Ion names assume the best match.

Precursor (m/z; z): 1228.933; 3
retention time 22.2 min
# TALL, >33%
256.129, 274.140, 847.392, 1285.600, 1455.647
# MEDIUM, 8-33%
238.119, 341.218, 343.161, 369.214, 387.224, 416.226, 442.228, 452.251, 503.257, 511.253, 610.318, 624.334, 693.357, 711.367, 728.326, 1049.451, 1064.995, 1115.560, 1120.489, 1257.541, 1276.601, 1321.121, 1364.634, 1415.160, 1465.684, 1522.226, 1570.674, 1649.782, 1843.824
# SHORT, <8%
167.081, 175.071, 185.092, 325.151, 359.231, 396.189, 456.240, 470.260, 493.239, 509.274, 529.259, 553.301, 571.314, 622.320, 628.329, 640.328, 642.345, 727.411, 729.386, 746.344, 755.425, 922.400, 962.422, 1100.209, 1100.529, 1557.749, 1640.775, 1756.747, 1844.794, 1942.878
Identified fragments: y4 (416.226); y5 (503.257); y8 (746.344); y9 (847.392); y10 (962.422); y11 (1049.451); y12 (1120.489); y13 (1257.541); y15 (1455.647); y15++ (728.326); y16 (1570.674); y19 (1843.824); y19++ (922.400); y20 (1942.878); y22++ (1064.995); y27++ (1285.600); y28++ (1321.121); y29++ (1364.634); y30++ (1415.160); y31++ (1465.684); y32++ (1522.226); y33++ (1557.749); y35++ (1649.782); b2 (175.071); b3 (274.140); b4 (387.224); b6 (571.314); b7 (642.345); b8 (755.425); y27-H2O++ (1276.601); y35-H2O++ (1640.775); b3-H2O (256.129); b4-H2O (369.214); b6-H2O (553.301); b7-H2O (624.334); a4 (359.231); int PS-H2O (167.081); int PS (185.092); int SAPS (343.161); int PSSAV (442.228); int PSALT (470.260); int PSSAVS (529.259)
Putative peptide: SSVLPSALTTSAPSSAVSVVSSVDPTHASDTGGESPGSR [99%]
PTMs: none | Elemental formula: C152H250N44O62 | Share of listed intensity explained: 82% | Bonds covered: 23 of 38 | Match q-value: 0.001 | Source protein: Lipopolysaccharide-responsive and beige-like anchor protein (Lrba, Q9ESE1) | Measured neutral mass: 3683.777 Da

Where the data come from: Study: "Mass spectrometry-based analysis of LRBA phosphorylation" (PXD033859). This one is from Mus musculus. Myc-tagged LRBA was overexpressed with the vasopressin V2 receptor in HEK293T cells and treated with the V2R agonist dDAVP or vehicle. LRBA was pulled down, gel-separated and digested with different proteases to map phosphorylation sites. Conditions of this sample: strain: HEK293T; extract: trypsin digest. Cleavage enzyme: trypsin. Instrument: Orbitrap Fusion Lumos.